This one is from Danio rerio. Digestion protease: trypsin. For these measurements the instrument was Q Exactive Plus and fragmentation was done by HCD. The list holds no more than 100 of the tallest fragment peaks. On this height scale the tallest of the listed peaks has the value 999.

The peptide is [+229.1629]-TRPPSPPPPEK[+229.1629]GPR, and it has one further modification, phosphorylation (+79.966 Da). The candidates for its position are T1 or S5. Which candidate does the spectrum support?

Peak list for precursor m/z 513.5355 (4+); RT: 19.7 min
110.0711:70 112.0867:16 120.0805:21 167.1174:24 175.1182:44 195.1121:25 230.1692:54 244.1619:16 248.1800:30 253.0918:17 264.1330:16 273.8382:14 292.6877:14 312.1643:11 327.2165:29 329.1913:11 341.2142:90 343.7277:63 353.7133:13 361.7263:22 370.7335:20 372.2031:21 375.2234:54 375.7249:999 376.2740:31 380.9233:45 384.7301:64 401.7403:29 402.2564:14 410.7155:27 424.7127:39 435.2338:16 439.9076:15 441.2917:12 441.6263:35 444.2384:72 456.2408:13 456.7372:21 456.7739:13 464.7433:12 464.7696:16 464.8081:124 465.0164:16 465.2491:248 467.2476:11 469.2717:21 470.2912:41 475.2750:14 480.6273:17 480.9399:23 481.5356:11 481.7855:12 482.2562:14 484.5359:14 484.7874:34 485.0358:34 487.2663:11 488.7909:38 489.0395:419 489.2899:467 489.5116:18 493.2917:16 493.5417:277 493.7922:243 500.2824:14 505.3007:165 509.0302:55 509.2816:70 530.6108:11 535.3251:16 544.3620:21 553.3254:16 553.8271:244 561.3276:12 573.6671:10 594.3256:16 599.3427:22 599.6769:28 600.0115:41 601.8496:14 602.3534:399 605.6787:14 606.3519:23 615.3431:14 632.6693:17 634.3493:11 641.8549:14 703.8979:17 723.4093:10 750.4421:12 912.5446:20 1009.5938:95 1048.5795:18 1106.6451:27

The assignment to S5 agrees with b2^2 at 244.1619, b3^2 at 292.6877 and b4^2 at 341.2142, while the assignment to T1 does not. [+229.1629]-TRPPS[+79.9663]PPPPEK[+229.1629]GPR, with S5 as the site.

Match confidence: secure, 99%
Peak labels: 112.0867 [imm(R-NH3)] | 167.1174 [PP-CO internal] | 175.1182 [y1] | 195.1121 [PP internal] | 230.1692 [intact tag] | 244.1619 [b2^2] | 292.6877 [b3^2] | 312.1643 [y3-NH3] | 329.1913 [y3] | 341.2142 [b4^2] | 343.7277 [y4^2] | 375.7249 [b5-H3PO4^2] | 424.7127 [b5^2] | 456.7739 [y6^2] | 470.2912 [b2-NH3] | 489.0395 [parent-H3PO4^4] | 489.2899 [parent-H3PO4^4 13C] | 505.3007 [y7^2] | 509.0302 [parent-H2O^4] | 509.2816 [parent-NH3^4] | 553.8271 [y8^2] | 602.3534 [y9^2] | 634.3493 [b10-H3PO4^2] | 750.4421 [b5-H3PO4] | 912.5446 [y6] | 1009.5938 [y7] | 1106.6451 [y8]